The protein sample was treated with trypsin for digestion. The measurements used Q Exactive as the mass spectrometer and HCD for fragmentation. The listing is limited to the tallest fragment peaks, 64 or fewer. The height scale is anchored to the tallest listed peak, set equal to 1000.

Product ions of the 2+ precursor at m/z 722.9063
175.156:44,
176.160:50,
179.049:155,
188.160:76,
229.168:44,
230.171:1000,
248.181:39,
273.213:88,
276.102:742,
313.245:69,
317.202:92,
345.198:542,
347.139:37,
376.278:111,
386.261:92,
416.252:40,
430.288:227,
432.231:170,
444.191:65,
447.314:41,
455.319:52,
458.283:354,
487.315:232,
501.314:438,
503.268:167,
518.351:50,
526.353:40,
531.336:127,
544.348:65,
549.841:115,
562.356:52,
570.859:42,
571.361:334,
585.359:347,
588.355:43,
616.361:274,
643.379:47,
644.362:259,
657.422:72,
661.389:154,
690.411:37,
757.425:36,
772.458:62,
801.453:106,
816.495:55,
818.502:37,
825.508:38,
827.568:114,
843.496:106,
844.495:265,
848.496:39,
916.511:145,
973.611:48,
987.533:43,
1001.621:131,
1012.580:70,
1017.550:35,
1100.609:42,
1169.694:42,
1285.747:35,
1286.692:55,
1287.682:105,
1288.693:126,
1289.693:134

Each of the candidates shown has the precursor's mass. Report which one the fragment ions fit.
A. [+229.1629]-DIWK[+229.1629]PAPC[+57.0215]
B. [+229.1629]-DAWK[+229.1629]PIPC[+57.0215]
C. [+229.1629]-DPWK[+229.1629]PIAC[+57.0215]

A
Count of matched b and y ions: 14 for A, 7 for B and 3 for C.

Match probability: 0.99
Fragment ions:
ion	m/z
whole tag	230.171
y2	276.102
b1	345.198
b4++	501.314
b2	458.283
b6++	585.359
a3	616.361
b3	644.362
a2	430.288
y1	179.049
b4	1001.621
b5++	549.841
y5	801.453
a1	317.202
y4	444.191
int. WK[+229.1629]	544.348
int. K[+229.1629]P	455.319
y6	987.533
y7	1100.609
int. K[+229.1629]PA	526.353
y3	347.139